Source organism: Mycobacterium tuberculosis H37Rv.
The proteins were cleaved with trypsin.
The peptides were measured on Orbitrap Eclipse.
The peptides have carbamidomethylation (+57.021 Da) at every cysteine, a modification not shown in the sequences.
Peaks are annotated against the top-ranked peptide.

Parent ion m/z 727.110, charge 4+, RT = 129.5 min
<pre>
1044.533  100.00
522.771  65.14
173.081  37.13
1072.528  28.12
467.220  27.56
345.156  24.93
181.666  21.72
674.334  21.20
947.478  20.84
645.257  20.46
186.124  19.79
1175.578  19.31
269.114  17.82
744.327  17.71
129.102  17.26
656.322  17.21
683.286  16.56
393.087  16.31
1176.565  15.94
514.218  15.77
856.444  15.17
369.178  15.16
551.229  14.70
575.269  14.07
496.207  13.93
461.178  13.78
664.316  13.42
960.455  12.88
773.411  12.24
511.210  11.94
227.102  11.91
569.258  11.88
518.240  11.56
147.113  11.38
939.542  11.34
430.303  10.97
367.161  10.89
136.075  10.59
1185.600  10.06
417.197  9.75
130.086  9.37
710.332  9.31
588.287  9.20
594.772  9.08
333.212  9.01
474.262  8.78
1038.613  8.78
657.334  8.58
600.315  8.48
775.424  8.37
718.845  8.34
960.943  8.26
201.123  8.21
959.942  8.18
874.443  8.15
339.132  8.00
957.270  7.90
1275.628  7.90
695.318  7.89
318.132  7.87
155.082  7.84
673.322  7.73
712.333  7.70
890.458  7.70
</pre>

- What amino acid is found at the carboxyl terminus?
  Lysine, i.e. K.

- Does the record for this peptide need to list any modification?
  No, none.

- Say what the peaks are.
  {"129.102": "y1-H2O", "130.086": "y1-NH3", "147.113": "y1", "155.082": "int(PG)", "201.123": "int(VT)", "227.102": "int(PE)", "318.132": "b3", "333.212": "y3", "417.197": "b4", "514.218": "int(PEGTE)", "518.240": "b5", "522.771": "y10 2+", "575.269": "b6", "588.287": "y11 2+", "645.257": "int(PEGTEM)", "656.322": "b7-H2O", "674.334": "b7", "773.411": "b8", "775.424": "y7", "856.444": "b9-H2O", "874.443": "b9", "890.458": "y8", "947.478": "y9", "959.942": "y18 2+", "1044.533": "y10", "1175.578": "y11", "1185.600": "y23-H2O 2+"}

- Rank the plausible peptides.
  TTDVTGVVTLPEGTEMVMPGDNTNISVK [99%]

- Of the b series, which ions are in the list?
  b3, b4, b5, b6, b7, b8 and b9.

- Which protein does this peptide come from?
  Elongation factor Tu (tuf, P9WNN1), residues 337 to 364.